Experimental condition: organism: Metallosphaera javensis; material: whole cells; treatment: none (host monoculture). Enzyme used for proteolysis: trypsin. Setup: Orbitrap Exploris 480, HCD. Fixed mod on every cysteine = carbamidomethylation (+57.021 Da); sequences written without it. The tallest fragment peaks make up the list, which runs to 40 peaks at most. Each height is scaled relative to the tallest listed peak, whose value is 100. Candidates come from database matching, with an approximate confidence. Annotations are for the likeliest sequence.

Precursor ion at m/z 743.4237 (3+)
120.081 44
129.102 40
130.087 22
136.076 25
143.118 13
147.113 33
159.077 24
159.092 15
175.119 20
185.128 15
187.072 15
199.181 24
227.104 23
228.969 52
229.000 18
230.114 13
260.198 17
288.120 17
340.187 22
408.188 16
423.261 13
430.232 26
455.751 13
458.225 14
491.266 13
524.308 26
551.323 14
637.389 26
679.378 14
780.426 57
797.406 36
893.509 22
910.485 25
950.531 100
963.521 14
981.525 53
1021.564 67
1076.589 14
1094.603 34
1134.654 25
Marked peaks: y1+ +K = 147.11, y2+ +L = 260.20, y3+ +Y = 423.26, y4+ +Q = 551.32, y5+ +Q = 679.38, y6+ +T = 780.43, y7+ +L = 893.51, y8+ +G = 950.53, y9+ +A = 1021.56, y10+ +L = 1134.65, b2+ +TG = 159.08, b3+ +E = 288.12, b5+ +GL = 458.23, b8+ +PEL = 797.41, b9+ +L = 910.49, b10+ +A = 981.53, b11+ +L = 1094.60, y1-H2O+ = 129.10, y1-NH3+ = 130.09, b10-H2O+ = 963.52, a5+ = 430.23, internal LA = 185.13, internal GE = 187.07, internal PE = 227.10, internal TQ = 230.11, internal LPE = 340.19, internal PELLA = 524.31, internal PELLAL = 637.39, Imm-Y = 136.08
Shortlist:
- TGEGLPELLALLAGLTQQYLK, 99%
Modifications: none; Molecular formula: C102H170N24O31; Error: +1.3 ppm; Matched intensity: 77%; Cleavages seen: 16 of 20; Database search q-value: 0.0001; Measured neutral mass: 2227.249 Da; Stretches of unproven order: T1-G2, G4-L5, P6-L8